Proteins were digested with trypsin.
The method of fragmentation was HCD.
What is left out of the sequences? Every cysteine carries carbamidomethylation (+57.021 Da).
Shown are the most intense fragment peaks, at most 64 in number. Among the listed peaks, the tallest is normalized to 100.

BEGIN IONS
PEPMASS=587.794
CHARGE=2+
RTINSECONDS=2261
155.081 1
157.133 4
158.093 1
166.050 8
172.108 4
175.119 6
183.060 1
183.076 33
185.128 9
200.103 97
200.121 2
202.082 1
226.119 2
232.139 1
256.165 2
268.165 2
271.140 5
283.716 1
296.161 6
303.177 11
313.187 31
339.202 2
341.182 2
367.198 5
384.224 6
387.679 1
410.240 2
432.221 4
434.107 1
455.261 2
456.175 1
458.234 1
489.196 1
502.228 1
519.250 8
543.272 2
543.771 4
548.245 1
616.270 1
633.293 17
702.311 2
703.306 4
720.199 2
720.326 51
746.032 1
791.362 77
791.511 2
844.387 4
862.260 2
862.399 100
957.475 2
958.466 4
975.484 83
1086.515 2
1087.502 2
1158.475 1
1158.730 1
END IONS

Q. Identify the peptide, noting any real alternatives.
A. AQLAASNSEAGR
Conf.: secure
Other possibilities: none

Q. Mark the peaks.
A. 175.119 is y1 +R, 232.139 is y2 +G, 303.177 is y3 +A, 432.221 is y4 +E, 519.250 is y5 +S, 633.293 is y6 +N, 720.326 is y7 +S, 791.362 is y8 +A, 862.399 is y9 +A, 975.484 is y10 +L, 200.103 is b2 +AQ, 313.187 is b3 +L, 384.224 is b4 +A, 455.261 is b5 +A, 158.093 is y1-NH3, 502.228 is y5-NH3, 616.270 is y6-NH3, 702.311 is y7-H2O, 703.306 is y7-NH3, 844.387 is y9-H2O, 957.475 is y10-H2O, 958.466 is y10-NH3, 1086.515 is y11-NH3, 543.272 is y11-H2O(2+), 183.076 is b2-NH3, 296.161 is b3-NH3, 367.198 is b4-NH3, 172.108 is a2, 157.133 is internal LA-CO, 185.128 is internal LA, 202.082 is internal SN, 256.165 is internal LAA

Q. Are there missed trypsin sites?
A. The peptide contains none.

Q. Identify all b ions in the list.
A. b2, b3, b4 and b5.

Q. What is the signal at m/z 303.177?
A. The signal at m/z 303.177 is annotated y3: the last 3 residues (AGR), charge 1+.

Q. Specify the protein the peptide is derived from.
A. Tyrosine--tRNA ligase (tyrS, Q6MNQ2, Bdellovibrio bacteriovorus), residues 350 to 361.